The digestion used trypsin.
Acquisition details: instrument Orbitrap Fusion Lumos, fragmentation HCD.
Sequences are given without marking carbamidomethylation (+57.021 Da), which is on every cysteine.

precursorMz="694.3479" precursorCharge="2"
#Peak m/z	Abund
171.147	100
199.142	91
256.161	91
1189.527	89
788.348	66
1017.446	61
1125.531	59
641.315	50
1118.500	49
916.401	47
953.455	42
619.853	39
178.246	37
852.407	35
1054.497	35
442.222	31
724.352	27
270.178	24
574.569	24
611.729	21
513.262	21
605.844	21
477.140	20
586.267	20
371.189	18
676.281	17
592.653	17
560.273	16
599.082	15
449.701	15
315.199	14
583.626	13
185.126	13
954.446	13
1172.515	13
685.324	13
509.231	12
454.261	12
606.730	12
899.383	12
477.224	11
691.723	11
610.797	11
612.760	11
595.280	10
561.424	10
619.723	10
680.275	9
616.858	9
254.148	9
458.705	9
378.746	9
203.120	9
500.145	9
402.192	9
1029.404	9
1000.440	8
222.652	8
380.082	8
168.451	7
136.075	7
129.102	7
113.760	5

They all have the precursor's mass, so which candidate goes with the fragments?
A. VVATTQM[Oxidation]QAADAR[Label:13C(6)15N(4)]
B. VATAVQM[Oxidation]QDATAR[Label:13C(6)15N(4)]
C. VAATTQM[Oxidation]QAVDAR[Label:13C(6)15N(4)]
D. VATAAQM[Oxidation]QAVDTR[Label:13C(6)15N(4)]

The answer is A.

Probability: 99%
Fragment matches: 171.147 a2, 185.126 y1, 199.142 b2, 256.161 y2, 270.178 b3, 371.189 y3, 402.192 int ATTQ, 442.222 y4, 449.701 y8-H2O²⁺, 454.261 b5-H2O, 458.705 y8²⁺, 509.231 y9²⁺, 513.262 y5, 586.267 y11-H2O²⁺, 595.280 y11²⁺, 641.315 y6, 685.324 precursor-H2O²⁺, 724.352 y7-CH4SO, 788.348 y7, 852.407 y8-CH4SO, 899.383 y8-NH3, 916.401 y8, 953.455 y9-CH4SO, 1000.440 y9-NH3, 1017.446 y9, 1054.497 y10-CH4SO, 1118.500 y10, 1172.515 y11-NH3, 1189.527 y11